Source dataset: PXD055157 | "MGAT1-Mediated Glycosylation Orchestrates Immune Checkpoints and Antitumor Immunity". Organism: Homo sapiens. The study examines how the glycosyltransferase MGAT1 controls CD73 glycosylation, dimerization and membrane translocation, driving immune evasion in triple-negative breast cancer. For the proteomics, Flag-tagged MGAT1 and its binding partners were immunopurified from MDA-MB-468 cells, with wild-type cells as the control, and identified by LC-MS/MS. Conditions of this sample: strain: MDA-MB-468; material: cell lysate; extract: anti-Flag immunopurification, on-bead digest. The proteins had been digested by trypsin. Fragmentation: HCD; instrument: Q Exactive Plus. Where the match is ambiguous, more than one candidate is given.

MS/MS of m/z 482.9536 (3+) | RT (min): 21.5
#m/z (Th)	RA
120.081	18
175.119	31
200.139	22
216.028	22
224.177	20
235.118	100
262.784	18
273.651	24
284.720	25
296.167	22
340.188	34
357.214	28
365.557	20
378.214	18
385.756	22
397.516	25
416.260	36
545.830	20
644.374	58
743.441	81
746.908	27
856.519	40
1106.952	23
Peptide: KLDPHLVLDQLR
Conf.: high
Mods: none | Molecular formula: C65H111N19O18 | Precursor mass error: +2.4 ppm | Intensity explained: 64% | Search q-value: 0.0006 | Measured neutral mass: 1445.839 Da | Termini: one end was not made by the enzyme | Order not fixed by the main ion series: K1-D3, P4-H5, L8-D9, Q10-L11
Assignments:
internal PH 235.118
y6 743.441
y5 644.374
y7 856.519
y3 416.260
b3-17 340.188
y1 175.119
b3 357.214
b5^2+ 296.167
b2-18 224.177
y9^2+ 545.830